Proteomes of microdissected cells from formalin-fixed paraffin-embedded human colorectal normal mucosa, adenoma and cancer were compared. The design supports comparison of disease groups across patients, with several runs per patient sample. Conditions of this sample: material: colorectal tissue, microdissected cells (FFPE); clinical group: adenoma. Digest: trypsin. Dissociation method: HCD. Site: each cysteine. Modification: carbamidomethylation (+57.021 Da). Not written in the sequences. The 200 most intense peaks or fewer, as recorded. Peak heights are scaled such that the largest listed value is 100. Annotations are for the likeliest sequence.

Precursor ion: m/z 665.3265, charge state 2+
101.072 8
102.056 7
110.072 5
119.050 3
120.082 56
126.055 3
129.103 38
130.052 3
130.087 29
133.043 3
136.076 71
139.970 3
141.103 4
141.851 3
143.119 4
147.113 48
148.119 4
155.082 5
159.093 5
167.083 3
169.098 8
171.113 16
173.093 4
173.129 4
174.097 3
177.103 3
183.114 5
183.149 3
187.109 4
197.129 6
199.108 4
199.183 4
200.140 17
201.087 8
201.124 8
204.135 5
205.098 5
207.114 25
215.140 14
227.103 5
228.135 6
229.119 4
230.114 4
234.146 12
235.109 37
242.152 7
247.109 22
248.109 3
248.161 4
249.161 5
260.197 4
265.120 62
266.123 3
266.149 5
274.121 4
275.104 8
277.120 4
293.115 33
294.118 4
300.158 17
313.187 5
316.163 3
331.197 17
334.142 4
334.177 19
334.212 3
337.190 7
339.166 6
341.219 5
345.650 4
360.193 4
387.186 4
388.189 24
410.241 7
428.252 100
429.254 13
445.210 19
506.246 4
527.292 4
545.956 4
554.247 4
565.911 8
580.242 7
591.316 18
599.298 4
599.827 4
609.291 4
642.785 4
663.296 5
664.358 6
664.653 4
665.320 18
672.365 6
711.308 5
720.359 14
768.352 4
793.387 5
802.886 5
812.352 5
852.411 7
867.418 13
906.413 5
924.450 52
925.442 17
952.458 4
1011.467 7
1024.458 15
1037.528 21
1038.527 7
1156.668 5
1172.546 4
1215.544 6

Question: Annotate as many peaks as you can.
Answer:
102.056 a1
120.082 imm. F
129.103 y1-H2O
130.087 y1-NH3
136.076 imm. Y
143.119 internal-LG-CO
147.113 y1
148.119 y1 isotope
171.113 internal-LG
177.103 internal-GF-CO
205.098 internal-GF
234.146 y2
265.120 a2
266.123 a2 isotope
275.104 b2-H2O
277.120 internal-FE
293.115 b2
294.118 b2 isotope
313.187 y3-H2O
331.197 y3
334.142 internal-GFE
334.177 internal-YLG
388.189 b3-H2O
410.241 y4-H2O
428.252 y4
429.254 y4 isotope
445.210 b4-H2O
591.316 y5
665.320 precursor++
720.359 y6
924.450 y8
1037.528 y9
1038.527 y9 isotope

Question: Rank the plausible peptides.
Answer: EYLGFEYPPSK
Confidence: almost certain

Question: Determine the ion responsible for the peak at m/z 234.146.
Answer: mz=234.146; ion=y2; description=the last 2 residues (SK), charge 1+